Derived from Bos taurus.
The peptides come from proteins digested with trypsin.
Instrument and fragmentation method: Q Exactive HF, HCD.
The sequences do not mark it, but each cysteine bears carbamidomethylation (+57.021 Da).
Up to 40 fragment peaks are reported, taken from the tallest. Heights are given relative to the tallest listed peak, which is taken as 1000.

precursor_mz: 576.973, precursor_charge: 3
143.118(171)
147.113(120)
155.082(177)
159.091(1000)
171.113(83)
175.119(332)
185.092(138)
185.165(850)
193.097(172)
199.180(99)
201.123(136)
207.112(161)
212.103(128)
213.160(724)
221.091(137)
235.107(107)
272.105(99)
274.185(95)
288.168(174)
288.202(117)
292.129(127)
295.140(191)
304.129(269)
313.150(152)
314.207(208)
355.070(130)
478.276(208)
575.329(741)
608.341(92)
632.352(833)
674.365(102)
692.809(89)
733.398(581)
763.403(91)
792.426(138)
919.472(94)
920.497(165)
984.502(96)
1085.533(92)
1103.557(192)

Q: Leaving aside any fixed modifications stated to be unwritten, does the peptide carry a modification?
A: No, none to report.

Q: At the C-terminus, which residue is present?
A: It is arginine (R).

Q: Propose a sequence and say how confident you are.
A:
1. LVTPGGTPSWTGPGFVR (0.99)

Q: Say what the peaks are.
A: internal-PG 155.082; immonium W 159.091; y1 175.119; internal-PS 185.092; a2 185.165; internal-VT 201.123; internal-PGG 212.103; b2 213.160; y2 274.185; y5^2 288.168; internal-TPGG 313.150; b3 314.207; y4 478.276; y5 575.329; b7-H2O 608.341; y6 632.352; y7 733.398; b9-H2O 792.426; y8 919.472; y10 1103.557

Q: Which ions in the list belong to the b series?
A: b2 and b3.

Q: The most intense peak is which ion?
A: That's immonium W at m/z 159.091, in other words the immonium ion of tryptophan.